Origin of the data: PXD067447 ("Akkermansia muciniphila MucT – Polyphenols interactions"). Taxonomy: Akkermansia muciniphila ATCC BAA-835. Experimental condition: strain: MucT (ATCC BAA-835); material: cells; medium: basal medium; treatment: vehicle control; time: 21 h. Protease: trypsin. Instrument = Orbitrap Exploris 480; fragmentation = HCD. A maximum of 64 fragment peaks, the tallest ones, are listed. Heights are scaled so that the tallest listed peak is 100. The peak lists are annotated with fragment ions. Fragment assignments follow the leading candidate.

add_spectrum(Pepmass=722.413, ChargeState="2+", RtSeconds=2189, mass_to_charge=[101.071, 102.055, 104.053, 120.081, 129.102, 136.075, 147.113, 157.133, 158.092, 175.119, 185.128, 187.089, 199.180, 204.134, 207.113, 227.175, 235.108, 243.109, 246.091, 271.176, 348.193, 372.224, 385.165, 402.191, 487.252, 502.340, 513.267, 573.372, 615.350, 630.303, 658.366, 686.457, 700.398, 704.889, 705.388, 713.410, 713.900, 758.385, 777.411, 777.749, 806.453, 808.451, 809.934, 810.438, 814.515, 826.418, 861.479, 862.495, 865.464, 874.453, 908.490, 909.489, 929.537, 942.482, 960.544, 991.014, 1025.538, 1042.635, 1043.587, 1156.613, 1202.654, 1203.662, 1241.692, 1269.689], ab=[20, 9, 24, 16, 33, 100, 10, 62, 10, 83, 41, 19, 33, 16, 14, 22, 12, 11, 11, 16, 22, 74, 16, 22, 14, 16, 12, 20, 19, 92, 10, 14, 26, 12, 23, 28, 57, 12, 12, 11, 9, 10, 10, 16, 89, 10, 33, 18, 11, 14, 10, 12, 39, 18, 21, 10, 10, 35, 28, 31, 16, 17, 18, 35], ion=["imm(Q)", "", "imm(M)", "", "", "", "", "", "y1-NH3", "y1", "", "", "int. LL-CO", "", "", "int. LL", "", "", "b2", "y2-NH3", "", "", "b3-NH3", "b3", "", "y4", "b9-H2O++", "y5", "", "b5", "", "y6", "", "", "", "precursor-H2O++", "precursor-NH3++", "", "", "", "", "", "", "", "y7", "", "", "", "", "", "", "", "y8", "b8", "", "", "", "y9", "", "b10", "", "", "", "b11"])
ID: MNRLDQLATLLR (99%)
PTMs: none
Elemental formula: C61H110N20O18S
Monoisotopic mass: 1442.8028 Da
Explained intensity: 47%
Cleavages seen: 9 of 11
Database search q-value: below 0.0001
Organism: Akkermansia muciniphila
Stretches of unproven order: M1-N2, T9-L10
Likely also present: ALYAQSCLLNQVFVKDPAGK [z=3] - y1 147.113, b2 185.128, y2 204.134, b3 348.193, y4 372.224, y5 487.252, y6 615.350, y8 861.479, y11 1202.654